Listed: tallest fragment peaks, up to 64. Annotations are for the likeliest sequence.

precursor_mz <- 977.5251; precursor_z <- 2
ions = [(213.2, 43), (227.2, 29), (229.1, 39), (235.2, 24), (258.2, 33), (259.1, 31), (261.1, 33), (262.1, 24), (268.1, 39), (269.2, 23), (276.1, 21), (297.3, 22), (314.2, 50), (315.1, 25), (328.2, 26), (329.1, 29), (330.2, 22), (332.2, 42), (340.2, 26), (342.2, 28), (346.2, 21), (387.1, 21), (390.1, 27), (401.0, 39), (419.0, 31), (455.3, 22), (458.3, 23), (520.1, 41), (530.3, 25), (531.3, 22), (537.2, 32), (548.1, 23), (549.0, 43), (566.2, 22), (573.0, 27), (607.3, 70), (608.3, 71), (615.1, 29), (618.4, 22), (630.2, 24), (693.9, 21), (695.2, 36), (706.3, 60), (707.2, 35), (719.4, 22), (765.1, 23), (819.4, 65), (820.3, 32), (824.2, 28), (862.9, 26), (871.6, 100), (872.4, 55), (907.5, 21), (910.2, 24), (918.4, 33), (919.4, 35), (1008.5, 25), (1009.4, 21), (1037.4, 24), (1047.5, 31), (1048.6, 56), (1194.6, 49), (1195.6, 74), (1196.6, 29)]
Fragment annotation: 213.2: b2, 276.1: y2, 520.1: y4, 607.3: y5, 706.3: y6, 707.2: y6 M+1, 819.4: y7, 820.3: y7 M+1, 871.6: y15++, 907.5: b8, 918.4: y8, 1047.5: y9, 1194.6: y10
Top candidate: IVPSFSEFEVLVSMLTR
ID confidence: 99%
Modifications: none
Molecular formula: C90H144N20O26S
Error: +3.8 ppm
Matched intensity: 28%
Bond coverage: 9 of 16
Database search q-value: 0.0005
Source protein: Lactate utilization protein B (lutB, O07021)
Neutral mass: 1953.036 Da
Order not fixed by the main ion series: I1-V2, P3-E7, M14-L15, T16-R17

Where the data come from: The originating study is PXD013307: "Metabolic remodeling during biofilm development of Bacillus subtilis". Sample species: Bacillus subtilis subsp. subtilis NCIB 3610 = ATCC 6051 = DSM 10. Conditions of this sample: strain: NCIB 3610; material: pellicle biofilm cells; time: 28 h. Protein digestion was performed with trypsin. Fragmentation by HCD. Fragment tolerance: 0.5 m/z.